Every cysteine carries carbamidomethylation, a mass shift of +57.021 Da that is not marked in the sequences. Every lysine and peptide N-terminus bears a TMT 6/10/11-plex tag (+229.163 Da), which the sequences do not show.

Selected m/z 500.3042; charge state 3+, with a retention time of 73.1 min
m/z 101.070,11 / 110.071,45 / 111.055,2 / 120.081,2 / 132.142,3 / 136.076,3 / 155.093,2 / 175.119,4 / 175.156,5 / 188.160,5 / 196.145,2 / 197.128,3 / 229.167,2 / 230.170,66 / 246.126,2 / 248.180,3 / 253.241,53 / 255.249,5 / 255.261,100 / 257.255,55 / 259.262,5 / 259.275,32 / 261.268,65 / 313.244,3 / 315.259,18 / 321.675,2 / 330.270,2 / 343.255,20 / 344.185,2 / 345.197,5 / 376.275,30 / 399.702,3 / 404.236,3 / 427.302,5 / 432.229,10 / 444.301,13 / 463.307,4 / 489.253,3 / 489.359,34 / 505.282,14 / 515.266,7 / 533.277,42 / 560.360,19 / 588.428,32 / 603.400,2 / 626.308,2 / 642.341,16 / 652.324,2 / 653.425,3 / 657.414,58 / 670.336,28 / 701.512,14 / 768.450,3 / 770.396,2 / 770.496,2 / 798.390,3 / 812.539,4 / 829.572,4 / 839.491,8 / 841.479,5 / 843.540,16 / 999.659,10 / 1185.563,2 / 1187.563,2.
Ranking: {"DSTHQIVLK": "99%"}
Modified residues: only the fixed ones
Mass error: -0.9 ppm
Matched intensity: 40%
Bonds covered: 8 of 8
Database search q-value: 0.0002
Source protein: Tyrosine-protein phosphatase non-receptor type 9 (MGAL_10B020998, A0A8B6CJP2)
Residues: 114-122
Neutral mass: 1497.891 Da
Order not shown by the fragments: none
Assigned peaks:
| m/z | ion |
|---|---|
| 376.275 | y1 |
| 489.359 | y2 |
| 588.428 | y3 |
| 701.512 | y4 |
| 829.572 | y5 |
| 345.197 | b1 |
| 432.229 | b2 |
| 533.277 | b3 |
| 670.336 | b4 |
| 798.390 | b5 |
| 399.702 | b5++ |
| 812.539 | y5-NH3 |
| 515.266 | b3-H2O |
| 652.324 | b4-H2O |
| 404.236 | a2 |
| 505.282 | a3 |
| 642.341 | a4 |
| 770.396 | a5 |
| 101.070 | immonium Q |
| 110.071 | immonium H |
| 230.170 | tag ion |

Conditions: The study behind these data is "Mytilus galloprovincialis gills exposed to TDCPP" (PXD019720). Sample origin: Mytilus galloprovincialis. Sample conditions: run type: fraction series; material: gills; mixed conditions: control, solvent control (acetone) and TDCPP 10 µg/L at 7 and 28 days; extract: high pH reversed-phase peptide fraction; fraction: fraction 7. The protease used was trypsin. Mass spectrometer: LTQ Orbitrap Elite.